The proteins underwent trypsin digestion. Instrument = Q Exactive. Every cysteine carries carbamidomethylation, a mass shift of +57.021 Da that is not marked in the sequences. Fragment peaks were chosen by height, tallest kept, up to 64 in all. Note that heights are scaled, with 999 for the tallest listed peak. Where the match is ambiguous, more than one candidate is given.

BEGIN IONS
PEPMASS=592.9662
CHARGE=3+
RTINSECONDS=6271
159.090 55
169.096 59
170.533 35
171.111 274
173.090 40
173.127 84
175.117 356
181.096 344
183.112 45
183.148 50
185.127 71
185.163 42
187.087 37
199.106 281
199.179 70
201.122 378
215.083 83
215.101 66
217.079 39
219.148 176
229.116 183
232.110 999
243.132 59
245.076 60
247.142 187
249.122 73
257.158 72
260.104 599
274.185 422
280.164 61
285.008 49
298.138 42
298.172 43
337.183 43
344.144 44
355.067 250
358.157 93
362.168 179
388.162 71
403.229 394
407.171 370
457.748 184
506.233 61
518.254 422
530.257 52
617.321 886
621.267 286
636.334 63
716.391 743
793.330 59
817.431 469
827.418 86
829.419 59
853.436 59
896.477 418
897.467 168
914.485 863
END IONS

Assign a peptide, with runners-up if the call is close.
CVFVDLEPTVVDEVR (0.99)

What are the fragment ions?
m/z 171.111: internal PT-CO
m/z 173.127: internal TV-CO
m/z 175.117: y1
m/z 181.096: internal PT-H2O
m/z 183.112: internal TV-H2O
m/z 199.106: internal PT
m/z 201.122: internal TV
m/z 215.101: internal VD
m/z 217.079: internal DE-CO
m/z 219.148: internal VF-CO
m/z 229.116: internal DL
m/z 232.110: a2
m/z 243.132: internal LE
m/z 245.076: internal DE
m/z 247.142: internal VF
m/z 257.158: y2-NH3
m/z 260.104: b2
m/z 274.185: y2
m/z 280.164: internal PTV-H2O
m/z 298.172: internal PTV
m/z 344.144: internal VDE
m/z 358.157: internal DLE
m/z 362.168: internal FVD
m/z 403.229: y3
m/z 407.171: b3
m/z 457.748: y8++
m/z 506.233: b4
m/z 518.254: y4
m/z 617.321: y5
m/z 621.267: b5
m/z 716.391: y6
m/z 817.431: y7
m/z 896.477: y8-H2O
m/z 897.467: y8-NH3
m/z 914.485: y8

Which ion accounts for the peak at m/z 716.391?
The ion at m/z 716.391 is y6, corresponding to the last 6 residues (VVDEVR), charge 1+.

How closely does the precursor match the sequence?
Calc. m/z 592.9661, error +0.2 ppm.